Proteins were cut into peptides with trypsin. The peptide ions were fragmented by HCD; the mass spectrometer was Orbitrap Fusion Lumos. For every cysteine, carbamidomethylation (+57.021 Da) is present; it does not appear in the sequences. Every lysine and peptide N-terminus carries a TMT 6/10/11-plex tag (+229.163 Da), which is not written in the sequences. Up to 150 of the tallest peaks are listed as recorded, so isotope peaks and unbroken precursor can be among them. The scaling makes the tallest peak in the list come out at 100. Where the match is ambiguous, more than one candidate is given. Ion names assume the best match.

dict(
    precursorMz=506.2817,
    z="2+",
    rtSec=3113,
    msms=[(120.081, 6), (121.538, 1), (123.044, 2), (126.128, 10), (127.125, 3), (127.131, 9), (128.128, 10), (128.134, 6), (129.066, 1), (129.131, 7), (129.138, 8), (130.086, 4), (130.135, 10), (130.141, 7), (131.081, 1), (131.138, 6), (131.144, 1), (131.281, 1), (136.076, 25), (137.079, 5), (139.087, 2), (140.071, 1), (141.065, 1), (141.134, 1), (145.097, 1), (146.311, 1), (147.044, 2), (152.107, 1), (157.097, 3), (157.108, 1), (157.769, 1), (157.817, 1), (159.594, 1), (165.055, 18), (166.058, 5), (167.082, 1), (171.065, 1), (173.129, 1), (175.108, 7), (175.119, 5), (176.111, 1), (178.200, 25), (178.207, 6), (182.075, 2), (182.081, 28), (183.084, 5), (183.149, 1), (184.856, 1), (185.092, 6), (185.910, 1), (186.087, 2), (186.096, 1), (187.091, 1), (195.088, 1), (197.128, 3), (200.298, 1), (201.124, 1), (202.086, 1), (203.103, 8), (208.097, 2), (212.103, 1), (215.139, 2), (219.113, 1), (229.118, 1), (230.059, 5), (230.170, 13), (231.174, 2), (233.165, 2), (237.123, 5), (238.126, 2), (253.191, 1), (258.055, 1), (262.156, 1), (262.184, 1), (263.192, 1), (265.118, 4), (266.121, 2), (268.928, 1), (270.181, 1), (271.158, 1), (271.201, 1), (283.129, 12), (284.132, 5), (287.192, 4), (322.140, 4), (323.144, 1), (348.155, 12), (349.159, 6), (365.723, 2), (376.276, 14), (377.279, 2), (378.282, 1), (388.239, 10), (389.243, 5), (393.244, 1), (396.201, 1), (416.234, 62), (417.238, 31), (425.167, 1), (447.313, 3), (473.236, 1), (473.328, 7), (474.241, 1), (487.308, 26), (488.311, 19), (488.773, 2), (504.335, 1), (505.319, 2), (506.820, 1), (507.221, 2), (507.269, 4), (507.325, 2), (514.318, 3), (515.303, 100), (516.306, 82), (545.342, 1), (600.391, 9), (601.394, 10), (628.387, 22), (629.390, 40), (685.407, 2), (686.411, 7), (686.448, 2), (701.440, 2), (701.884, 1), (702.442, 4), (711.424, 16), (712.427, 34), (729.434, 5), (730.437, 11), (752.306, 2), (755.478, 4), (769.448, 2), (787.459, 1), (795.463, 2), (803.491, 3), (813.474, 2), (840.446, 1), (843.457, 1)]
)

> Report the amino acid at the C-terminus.
Tyrosine (Y).

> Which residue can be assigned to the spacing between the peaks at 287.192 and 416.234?
Observed difference: 129.042. Matching residue: glutamate (E). Residue mass: 129.043.

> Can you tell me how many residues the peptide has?
7 amino acid residues.

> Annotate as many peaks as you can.
182.081 y1; 283.129 y2; 287.192 b1; 416.234 b2; 515.303 b3; 628.387 b4; 729.434 b5; 265.118 y2-H2O; 711.424 b5-H2O; 388.239 a2; 487.308 a3; 600.391 a4; 701.440 a5; 175.108 int TT-CO; 185.092 int TT-H2O; 197.128 int IT-H2O; 201.124 int EV-CO; 203.103 int TT; 215.139 int IT; 229.118 int EV; 136.076 imm Y; 230.170 intact tag; 126.128 reporter ion; 127.125 reporter ion; 127.131 reporter ion; 128.128 reporter ion; 128.134 reporter ion; 129.131 reporter ion; 129.138 reporter ion; 130.135 reporter ion; 130.141 reporter ion; 131.138 reporter ion; 131.144 reporter ion; 137.079 imm Y 13C; 176.111 int TT-CO 13C; 183.084 y1 13C; 186.096 int TT-H2O 13C; 231.174 intact tag 13C; 266.121 y2-H2O 13C; 284.132 y2 13C; 389.243 a2 13C; 417.238 b2 13C

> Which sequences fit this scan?
GEVITTY, almost certain

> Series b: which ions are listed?
b1, b2, b3, b4 and b5.

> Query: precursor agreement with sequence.
The calculated m/z is 506.2816, so the error is +0.1 ppm.